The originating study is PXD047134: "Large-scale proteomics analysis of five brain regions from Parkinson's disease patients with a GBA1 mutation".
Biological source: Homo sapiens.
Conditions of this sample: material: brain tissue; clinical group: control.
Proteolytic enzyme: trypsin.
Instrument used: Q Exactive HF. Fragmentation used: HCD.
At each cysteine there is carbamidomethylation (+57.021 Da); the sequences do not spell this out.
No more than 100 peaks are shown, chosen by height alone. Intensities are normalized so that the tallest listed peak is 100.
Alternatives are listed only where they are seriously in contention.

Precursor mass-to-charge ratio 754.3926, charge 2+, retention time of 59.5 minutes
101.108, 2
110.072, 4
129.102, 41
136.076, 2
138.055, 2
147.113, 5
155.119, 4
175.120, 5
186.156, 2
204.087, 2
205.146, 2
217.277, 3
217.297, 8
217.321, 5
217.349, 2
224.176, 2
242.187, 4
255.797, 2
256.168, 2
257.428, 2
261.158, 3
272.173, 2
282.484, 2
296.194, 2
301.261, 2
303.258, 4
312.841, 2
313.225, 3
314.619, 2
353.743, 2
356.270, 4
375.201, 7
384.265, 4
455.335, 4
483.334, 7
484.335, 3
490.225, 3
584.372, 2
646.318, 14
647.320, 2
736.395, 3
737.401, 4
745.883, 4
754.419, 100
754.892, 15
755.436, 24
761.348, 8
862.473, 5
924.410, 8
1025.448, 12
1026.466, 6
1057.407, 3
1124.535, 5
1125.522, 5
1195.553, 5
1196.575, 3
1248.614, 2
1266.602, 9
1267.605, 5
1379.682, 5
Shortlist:
1) KLAAVTYN(deam)GVDNNK, 99%
Formula: C65H106N18O23 | Monoisotopic mass: 1506.7678 Da | Matched intensity: 45% | Bonds covered: 12 of 13 | Protein: Septin-7 (SEPTIN7, Q16181) | Residues: 313-326 | Organism: Homo sapiens | Observed mass: 1506.771 Da | Order taken from the database: G9-V10
Assignments: 147.113 [y1] | 261.158 [y2] | 375.201 [y3] | 490.225 [y4] | 646.318 [y6] | 761.348 [y7] | 924.410 [y8] | 1025.448 [y9] | 1124.535 [y10] | 1195.553 [y11] | 1266.602 [y12] | 1379.682 [y13] | 242.187 [b2] | 313.225 [b3] | 384.265 [b4] | 483.334 [b5] | 584.372 [b6] | 862.473 [b8] | 129.102 [y1-H2O] | 1248.614 [y12-H2O] | 224.176 [b2-H2O] | 296.194 [b3-NH3] | 101.108 [a1] | 356.270 [a4] | 455.335 [a5] | 745.883 [p-NH3++] | 256.168 [internal LAA] | 136.076 [imm. Y] | 484.335 [b5 13C] | 647.320 [y6 13C] | 1267.605 [y12 13C]